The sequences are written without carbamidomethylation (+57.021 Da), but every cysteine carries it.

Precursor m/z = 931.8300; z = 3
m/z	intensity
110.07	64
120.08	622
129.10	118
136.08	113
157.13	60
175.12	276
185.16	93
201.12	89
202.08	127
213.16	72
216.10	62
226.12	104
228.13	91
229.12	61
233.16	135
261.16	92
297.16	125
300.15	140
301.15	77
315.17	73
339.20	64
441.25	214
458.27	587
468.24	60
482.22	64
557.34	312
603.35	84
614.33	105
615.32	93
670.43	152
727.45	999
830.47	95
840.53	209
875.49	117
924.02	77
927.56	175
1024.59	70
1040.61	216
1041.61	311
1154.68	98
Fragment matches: imm(F) at 120.08, y1 at 175.12, VL-CO internal at 185.16, TV internal at 201.12, NS internal at 202.08, VL internal at 213.16, NT internal at 216.10, LN internal at 228.13, DL internal at 229.12, LF-CO internal at 233.16, LF internal at 261.16, NTV-H2O internal at 297.16, NTV internal at 315.17, y4-NH3 at 441.25, y4 at 458.27, y5 at 557.34, b6-H2O at 614.33, b6-NH3 at 615.32, y6 at 670.43, y7 at 727.45, y8 at 840.53, y9 at 927.56, y10-NH3 at 1024.59, y10 at 1041.61, y11 at 1154.68
Hits: {"FGLNTVLTTDN(deam)SDLFINSIGIVPSVR": "toss-up, 50%", "FGLNTVLTTDNSDLFINSIGIVPSVR selected as M+1": "long shot, 20%", "FGLN(deam)TVLTTDNSDLFINSIGIVPSVR": "long shot, 20%"}
Protein match: Prenylcysteine oxidase 1 (PCYOX1, Q9UHG3)
Protein positions: 365-390
Neutral mass: 2792.468 Da

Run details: The sample material stems from Homo sapiens. Proteome study of primary human endothelial cells and fibroblasts activated with interleukin 1-beta, fractionated into secreted, cytoplasmic and nuclear proteins to define cell type-specific inflammatory signatures. This dataset holds the cytoplasmic fraction of stimulated dermal fibroblasts only. Sample conditions: material: primary fibroblasts; treatment: interleukin 1-beta; extract: cytoplasmic fraction; method: Q Exactive, data-dependent, label-free. Proteins were cut into peptides with trypsin. Note that fragmentation was by HCD.